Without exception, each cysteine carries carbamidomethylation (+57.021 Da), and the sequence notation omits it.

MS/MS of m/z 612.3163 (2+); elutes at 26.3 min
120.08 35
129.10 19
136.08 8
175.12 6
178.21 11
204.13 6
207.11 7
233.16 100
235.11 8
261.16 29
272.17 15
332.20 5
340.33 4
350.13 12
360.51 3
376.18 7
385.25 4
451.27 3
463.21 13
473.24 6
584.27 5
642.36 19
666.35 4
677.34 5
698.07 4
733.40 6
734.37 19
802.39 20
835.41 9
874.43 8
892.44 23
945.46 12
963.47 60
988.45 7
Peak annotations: 120.08 imm F | 129.10 y1-H2O | 204.13 y2 | 233.16 a2 | 261.16 b2 | 332.20 b3 | 376.18 y4 | 463.21 y5 | 473.24 y11-H2O++ | 677.34 y7 | 734.37 y8 | 835.41 y9 | 874.43 y10-H2O | 892.44 y10 | 945.46 y11-H2O | 963.47 y11
Call: FIAGTGTISGDGK
Confidence: near certain
Next best: none found
Calculated monoisotopic mass: 1222.6194 Da
Backbone bonds with an ion: 8 of 12
Measured neutral mass: 1222.618 Da
Stretches of unproven order: F1-I2, T7-I8, G10-D11, G12-K13

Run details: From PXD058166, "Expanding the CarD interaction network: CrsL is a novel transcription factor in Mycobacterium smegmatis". The sample is from Mycolicibacterium smegmatis. Recorded for this sample: material: cells; genotype: ApeB-FLAG; treatment: anhydrotetracycline induction; dose: 10 ng/mL anhydrotetracycline; time: stationary phase (24 h); medium: Middlebrook 7H9 with 0.2% glycerol and 0.05% Tween 80; extract: anti-FLAG immunoprecipitation eluate. The digestion used trypsin. Fragmentation: HCD; instrument: Orbitrap Fusion Lumos.